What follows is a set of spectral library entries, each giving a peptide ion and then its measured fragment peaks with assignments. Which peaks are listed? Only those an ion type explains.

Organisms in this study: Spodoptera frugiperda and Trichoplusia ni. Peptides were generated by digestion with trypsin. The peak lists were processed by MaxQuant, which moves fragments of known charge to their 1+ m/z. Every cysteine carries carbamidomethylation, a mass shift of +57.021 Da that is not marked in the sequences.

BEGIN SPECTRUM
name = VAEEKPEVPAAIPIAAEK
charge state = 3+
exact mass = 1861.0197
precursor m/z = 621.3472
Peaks
129.10 / 5 y1-H2O
141.10 / 4 int PA-CO
143.12 / 6 a2
169.10 / 6 int PA
171.11 / 8 b2
227.10 / 4 int PE
240.13 / 15 int PAA
282.18 / 6 int AIP
326.17 / 7 int PEV
347.19 / 5 y3
353.22 / 10 int PAAI
418.23 / 12 y4
429.20 / 4 b4
454.27 / 6 int KPEV
482.26 / 7 int PIAAE
490.26 / 3 b9^2
531.31 / 4 y5
557.29 / 3 b5
628.37 / 100 y6
741.45 / 11 y7
783.39 / 16 b7
812.49 / 18 y8
854.46 / 5 a8
882.46 / 24 b8
980.58 / 38 y10
1050.55 / 10 b10
1121.59 / 23 b11
1305.74 / 9 y13
1691.92 / 4 y16
END SPECTRUM
Chance of being right: 99%

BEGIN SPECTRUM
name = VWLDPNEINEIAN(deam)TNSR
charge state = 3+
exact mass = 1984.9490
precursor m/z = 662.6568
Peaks
175.12 / 5 y1
212.10 / 13 int PN
216.10 / 10 int TN
226.08 / 6 int NE-H2O
244.09 / 19 int NE
258.16 / 19 a2
286.16 / 62 b2
341.15 / 33 int PNE
357.18 / 12 int NEI
376.19 / 5 y3
399.24 / 6 b3
415.20 / 5 int WLD
440.21 / 10 int LDPN
454.23 / 12 int PNEI
456.17 / 16 int DPNE
477.24 / 80 y4
514.27 / 28 b4
568.27 / 9 int PNEIN
592.27 / 74 y5
697.32 / 24 int PNEINE
725.35 / 14 b6
776.39 / 82 y7
854.40 / 72 b7
905.43 / 28 y8
967.49 / 11 b8
1019.48 / 100 y9
1081.53 / 14 b9
1210.58 / 24 b10
END SPECTRUM
Chance of being right: 99%